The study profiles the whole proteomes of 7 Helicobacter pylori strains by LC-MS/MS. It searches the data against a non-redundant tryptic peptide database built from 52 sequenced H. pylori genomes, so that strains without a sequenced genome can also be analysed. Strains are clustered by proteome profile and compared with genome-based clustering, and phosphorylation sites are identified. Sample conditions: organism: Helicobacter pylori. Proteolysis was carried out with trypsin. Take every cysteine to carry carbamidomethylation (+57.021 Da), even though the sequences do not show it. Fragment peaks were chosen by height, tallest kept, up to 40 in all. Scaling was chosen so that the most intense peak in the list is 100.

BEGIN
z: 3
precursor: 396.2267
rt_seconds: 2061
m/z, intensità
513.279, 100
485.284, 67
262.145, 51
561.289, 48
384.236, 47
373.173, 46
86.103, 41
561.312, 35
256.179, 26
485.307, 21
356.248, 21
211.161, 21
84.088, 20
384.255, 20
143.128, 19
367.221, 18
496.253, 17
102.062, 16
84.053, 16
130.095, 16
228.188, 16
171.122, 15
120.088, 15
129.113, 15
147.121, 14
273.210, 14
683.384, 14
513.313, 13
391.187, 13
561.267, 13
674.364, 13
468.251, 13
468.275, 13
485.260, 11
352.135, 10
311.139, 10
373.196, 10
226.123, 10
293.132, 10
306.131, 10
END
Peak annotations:
| m/z | ion |
|---|---|
| 262.145 | y2 +DK |
| 391.187 | y3 +E |
| 561.289 | y5 +GL |
| 674.364 | y6 +L |
| 256.179 | b2 +RV |
| 384.236 | b3 +Q |
| 513.279 | b4 +E |
| 683.384 | b6 +LG |
| 373.173 | y3-H2O |
| 496.253 | b4-NH3 |
| 129.113 | a1 |
| 485.284 | a4 |
ID: RVQELGLEDK
Conf.: firm, 99%
Modified residues: none | Calculated monoisotopic mass: 1185.6354 Da | Mass error: +19.3 ppm | Share of listed intensity explained: 50% | Stretches of unproven order: R1-V2, D9-K10